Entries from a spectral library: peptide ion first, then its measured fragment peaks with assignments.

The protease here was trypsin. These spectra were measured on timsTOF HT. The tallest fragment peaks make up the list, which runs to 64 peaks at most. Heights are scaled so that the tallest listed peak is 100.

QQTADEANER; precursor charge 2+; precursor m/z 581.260
peak 240.099 / 2 <b2-NH3>
peak 323.127 / 2
peak 341.144 / 6 <b3-NH3>
peak 342.152 / 3
peak 394.169 / 2 <y7-NH3^2>
peak 395.154 / 2
peak 412.185 / 4 <b4-NH3>
peak 418.207 / 4 <y3>
peak 471.714 / 2
peak 484.731 / 2
peak 489.241 / 10 <y4>
peak 527.203 / 2 <b5-NH3>
peak 564.236 / 4
peak 564.262 / 2
peak 573.271 / 4
peak 618.284 / 18 <y5>
peak 656.257 / 3 <b6-NH3>
peak 699.248 / 2
peak 715.295 / 2 <y6-H2O>
peak 733.313 / 24 <y6>
peak 733.331 / 2
peak 804.336 / 6
peak 804.351 / 17 <y7>
peak 905.394 / 31 <y8>
peak 1033.463 / 2 <y9>
peak 1107.474 / 4
peak 1125.484 / 15
peak 1143.503 / 100
peak 1161.506 / 40
Confidence: 99%

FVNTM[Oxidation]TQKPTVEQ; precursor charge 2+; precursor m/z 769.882
peak 276.121 / 7 <y2>
peak 361.183 / 5
peak 361.190 / 14 <b3>
peak 375.183 / 5 <y3>
peak 462.240 / 5 <b4>
peak 554.321 / 8
peak 573.289 / 35 <y5>
peak 580.783 / 9 <y10-H2O^2>
peak 590.294 / 8
peak 609.263 / 7
peak 609.276 / 5 <b5>
peak 623.814 / 8 <b11-NH3^2>
peak 632.327 / 6 <b11^2>
peak 637.803 / 16 <y11-H2O^2>
peak 638.319 / 7
peak 646.817 / 11 <y11^2>
peak 687.837 / 6 <b12-H2O^2>
peak 692.308 / 6 <b6-H2O>
peak 697.342 / 7
peak 701.378 / 15 <y6>
peak 721.346 / 8
peak 738.870 / 7
peak 739.381 / 5
peak 829.431 / 5 <y7>
peak 830.447 / 8
peak 838.373 / 12 <b7>
peak 866.482 / 8
peak 883.526 / 21
peak 895.451 / 4
peak 930.474 / 8
peak 930.493 / 20 <y8>
peak 966.470 / 9 <b8>
peak 1077.524 / 7 <y9>
peak 1111.527 / 8
peak 1264.647 / 7
peak 1292.616 / 22 <y11>
peak 1391.692 / 17 <y12>
peak 1439.657 / 5
peak 1520.732 / 69
peak 1537.676 / 8
peak 1538.755 / 100 <precursor>
Confidence: 99%